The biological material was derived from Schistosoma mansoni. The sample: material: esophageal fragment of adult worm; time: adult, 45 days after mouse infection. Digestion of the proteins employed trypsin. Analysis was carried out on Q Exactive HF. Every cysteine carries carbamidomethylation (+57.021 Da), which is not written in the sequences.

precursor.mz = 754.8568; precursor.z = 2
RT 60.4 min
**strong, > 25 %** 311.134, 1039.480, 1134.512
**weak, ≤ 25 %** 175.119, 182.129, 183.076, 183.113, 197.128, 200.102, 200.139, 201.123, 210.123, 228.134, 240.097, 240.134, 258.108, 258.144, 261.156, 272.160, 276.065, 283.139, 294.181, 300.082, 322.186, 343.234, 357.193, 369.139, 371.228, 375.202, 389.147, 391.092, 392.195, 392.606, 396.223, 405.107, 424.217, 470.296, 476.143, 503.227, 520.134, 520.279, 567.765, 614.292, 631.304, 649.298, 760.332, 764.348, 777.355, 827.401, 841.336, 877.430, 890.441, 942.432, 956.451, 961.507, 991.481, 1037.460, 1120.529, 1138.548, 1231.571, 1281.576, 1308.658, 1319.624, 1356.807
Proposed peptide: QVFPCLDEPEFK (prob. 0.99)
PTMs: only the fixed ones; Chemical formula: C69H101N15O21S; Calculated monoisotopic mass: 1507.7017 Da; Mass error: -1.8 ppm; Matched intensity: 20%; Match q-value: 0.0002; Protein: Aminopeptidase (A0A3Q0KJ48); Species: Schistosoma mansoni; Measured neutral mass: 1507.699 Da; Residues the ladder does not order: Q1-V2, D7-E8, P9-E10, F11-K12
Peak assignments: [(200.139, "a2"), (210.123, "b2-H2O"), (228.134, "b2"), (294.181, "y2"), (357.193, "b3-H2O"), (375.202, "b3"), (520.279, "y4"), (567.765, "y9^2"), (631.304, "y5-H2O"), (764.348, "y6"), (877.430, "y7"), (1037.460, "y8"), (1134.512, "y9"), (1281.576, "y10")]
Probably co-isolated: VTGLVPDNVYEFR [z=2] - y1 175.119, b2 201.123, b3 258.144, y2 322.186, b4 371.228, b5 470.296, y4 614.292, y6 827.401, y7 942.432, y8 1039.480, y9 1138.548, y11 1308.658